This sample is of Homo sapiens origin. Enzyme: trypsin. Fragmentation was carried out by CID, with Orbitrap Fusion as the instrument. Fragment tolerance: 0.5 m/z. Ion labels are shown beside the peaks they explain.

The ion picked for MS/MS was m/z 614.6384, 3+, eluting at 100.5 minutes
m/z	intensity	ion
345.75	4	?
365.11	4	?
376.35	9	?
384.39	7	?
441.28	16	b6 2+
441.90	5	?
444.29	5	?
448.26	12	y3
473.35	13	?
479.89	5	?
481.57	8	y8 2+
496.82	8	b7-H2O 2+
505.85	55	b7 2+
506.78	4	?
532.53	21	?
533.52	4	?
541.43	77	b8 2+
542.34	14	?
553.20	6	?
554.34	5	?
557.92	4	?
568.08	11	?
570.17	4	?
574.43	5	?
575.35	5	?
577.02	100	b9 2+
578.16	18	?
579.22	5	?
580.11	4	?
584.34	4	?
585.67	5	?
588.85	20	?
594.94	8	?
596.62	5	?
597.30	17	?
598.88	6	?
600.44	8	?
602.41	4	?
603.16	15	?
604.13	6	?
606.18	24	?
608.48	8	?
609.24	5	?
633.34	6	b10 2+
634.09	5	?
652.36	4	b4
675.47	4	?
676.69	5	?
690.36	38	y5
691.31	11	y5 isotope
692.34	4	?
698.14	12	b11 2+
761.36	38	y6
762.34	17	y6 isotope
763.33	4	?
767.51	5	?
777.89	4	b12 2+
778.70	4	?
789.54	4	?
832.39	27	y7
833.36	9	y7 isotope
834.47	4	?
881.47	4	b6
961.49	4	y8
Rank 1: (+229.16)-HLDGN(+0.98)NEAALEC(+57.02)LR, 0.80 / (+229.16)-HLDGNN(+0.98)EAALEC(+57.02)LR, 0.10
Localization is not certain.
From protein: Interferon-induced protein with tetratricopeptide repeats 3 (IFIT3, O14879)
Position in protein: 62-75
Precursor neutral mass: 1840.893 Da